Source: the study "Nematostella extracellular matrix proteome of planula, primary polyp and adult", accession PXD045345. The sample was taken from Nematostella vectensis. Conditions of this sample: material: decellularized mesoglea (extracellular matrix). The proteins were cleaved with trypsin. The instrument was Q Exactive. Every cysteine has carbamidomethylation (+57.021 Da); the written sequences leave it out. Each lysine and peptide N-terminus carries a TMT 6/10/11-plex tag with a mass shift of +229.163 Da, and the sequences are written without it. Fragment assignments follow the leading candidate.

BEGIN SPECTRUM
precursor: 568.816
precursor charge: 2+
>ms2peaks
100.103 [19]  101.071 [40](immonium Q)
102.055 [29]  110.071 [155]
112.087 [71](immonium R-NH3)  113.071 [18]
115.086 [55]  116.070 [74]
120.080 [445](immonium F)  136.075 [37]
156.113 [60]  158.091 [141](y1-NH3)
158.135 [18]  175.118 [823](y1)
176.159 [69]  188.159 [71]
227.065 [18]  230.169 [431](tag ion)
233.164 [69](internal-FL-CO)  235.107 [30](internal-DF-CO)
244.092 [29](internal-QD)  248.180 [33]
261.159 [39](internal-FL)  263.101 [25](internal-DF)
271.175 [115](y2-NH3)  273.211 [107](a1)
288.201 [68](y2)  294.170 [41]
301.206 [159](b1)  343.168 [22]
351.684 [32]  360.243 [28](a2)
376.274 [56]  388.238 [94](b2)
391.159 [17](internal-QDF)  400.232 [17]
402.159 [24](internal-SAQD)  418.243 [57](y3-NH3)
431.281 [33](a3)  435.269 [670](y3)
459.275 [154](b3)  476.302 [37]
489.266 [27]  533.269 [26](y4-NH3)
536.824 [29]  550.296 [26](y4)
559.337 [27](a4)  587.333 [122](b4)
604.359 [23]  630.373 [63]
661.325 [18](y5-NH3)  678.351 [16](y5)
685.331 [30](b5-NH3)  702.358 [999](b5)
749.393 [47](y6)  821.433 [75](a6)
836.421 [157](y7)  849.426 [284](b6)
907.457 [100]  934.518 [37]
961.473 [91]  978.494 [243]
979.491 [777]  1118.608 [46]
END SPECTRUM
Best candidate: ASAQDFLR
Est. probability: 0.99
Alternative assignments: -
Modified residues: only the fixed ones
Molecular formula: C47[13C]4H82N13[15N]O15
Calculated mass: 1135.6189 Da
Backbone bonds with an ion: 7 of 7
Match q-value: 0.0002
Protein: RRM domain-containing protein (NEMVEDRAFT_v1g30522, A7RMK7)
Taxon: Nematostella vectensis
Order not fixed by the main ion series: none